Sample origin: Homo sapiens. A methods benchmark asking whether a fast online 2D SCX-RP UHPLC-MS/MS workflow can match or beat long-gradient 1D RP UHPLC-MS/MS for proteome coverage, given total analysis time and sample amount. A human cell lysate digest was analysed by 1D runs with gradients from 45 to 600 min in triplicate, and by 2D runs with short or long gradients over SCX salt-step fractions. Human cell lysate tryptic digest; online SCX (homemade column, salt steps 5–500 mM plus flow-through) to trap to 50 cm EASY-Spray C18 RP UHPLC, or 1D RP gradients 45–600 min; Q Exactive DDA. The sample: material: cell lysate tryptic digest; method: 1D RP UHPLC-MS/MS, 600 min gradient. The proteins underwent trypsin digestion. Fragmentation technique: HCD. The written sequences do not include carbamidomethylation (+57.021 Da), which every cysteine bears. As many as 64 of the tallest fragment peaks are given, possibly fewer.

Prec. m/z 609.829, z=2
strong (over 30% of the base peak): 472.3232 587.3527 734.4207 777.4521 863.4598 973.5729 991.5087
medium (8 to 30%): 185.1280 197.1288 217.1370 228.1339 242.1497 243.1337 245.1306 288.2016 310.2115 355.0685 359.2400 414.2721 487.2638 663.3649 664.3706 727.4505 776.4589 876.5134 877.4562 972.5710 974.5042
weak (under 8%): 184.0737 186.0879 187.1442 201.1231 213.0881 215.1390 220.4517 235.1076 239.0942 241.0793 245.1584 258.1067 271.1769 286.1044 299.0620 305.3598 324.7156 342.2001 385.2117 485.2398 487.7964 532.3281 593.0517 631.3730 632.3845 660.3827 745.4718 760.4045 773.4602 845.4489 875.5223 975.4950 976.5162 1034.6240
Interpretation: (carb)-ALQEFDLALR - 99%
Chemical formula: C54H87N15O17
Theoretical neutral mass: 1217.6404 Da
Cleavages seen: 7 of 9
Organism: Homo sapiens
Observed mass: 1217.643 Da
Stretches of unproven order: A1-L2, L9-R10
What each peak is:
- 288.2016: y2
- 359.2400: y3
- 472.3232: y4
- 587.3527: y5
- 734.4207: y6
- 863.4598: y7
- 991.5087: y8
- 228.1339: b2
- 485.2398: b4
- 271.1769: y2-NH3
- 845.4489: y7-H2O
- 974.5042: y8-NH3
- 487.2638: y8-H2O++
- 185.1280: int LA
- 242.1497: int LQ
- 258.1067: int QE